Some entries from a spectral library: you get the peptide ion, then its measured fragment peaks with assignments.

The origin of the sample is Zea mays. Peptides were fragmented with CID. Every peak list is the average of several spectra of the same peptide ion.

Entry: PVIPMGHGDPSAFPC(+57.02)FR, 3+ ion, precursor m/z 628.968
212.10	3	?
270.10	4	?
283.14	5	?
310.21	10	b3
321.16	4	?
367.14	4	?
423.17	7	?
429.67	5	?
434.26	5	?
452.71	6	b9++
453.72	4	?
459.26	4	?
474.24	7	?
485.21	4	?
488.76	4	?
491.23	4	y8++
498.16	3	?
502.27	4	?
509.15	4	?
510.26	4	?
531.26	5	?
538.27	3	?
548.27	4	?
549.22	4	?
551.61	5	?
559.16	3	?
567.21	4	?
571.28	4	b12-H2O++
575.31	4	?
578.19	4	?
579.27	44	y4
579.83	4	?
581.28	4	?
596.22	7	?
613.66	4	?
621.06	6	?
621.26	4	?
630.62	4	?
637.78	4	?
645.78	8	y11++
646.27	4	y11++ 13C
652.10	5	?
657.77	5	?
674.28	4	y12++
674.79	5	y12++ 13C
677.99	4	?
680.35	4	?
697.85	4	?
699.12	3	?
704.35	3	?
704.83	4	?
707.32	4	?
708.30	18	?
709.29	4	y5-NH3
712.24	4	?
713.02	3	?
726.33	10	y5
732.32	4	?
734.70	5	?
751.31	4	?
752.38	4	?
760.41	4	?
761.37	4	?
766.23	4	?
779.81	3	y14-NH3++
780.83	3	?
780.94	3	?
781.88	3	?
788.33	100	y14++
797.37	6	y6
798.35	4	?
799.36	4	?
814.83	5	?
817.40	3	?
835.89	7	y15-H2O++
836.37	13	y15-NH3++
836.85	4	?
837.87	4	?
844.88	29	y15++
845.44	3	?
857.30	6	?
865.37	4	?
884.40	6	y7
885.39	7	y16-H2O++
886.54	3	?
888.39	3	?
894.34	6	?
894.39	12	y16++
894.91	4	?
895.40	7	?
898.49	5	?
945.36	5	?
962.43	3	?
978.47	4	?
981.44	16	y8
982.45	20	y8 13C
1096.48	5	y9
1153.48	16	y10
1159.53	6	b12
1190.43	5	?
Assignment confidence: confident, 99%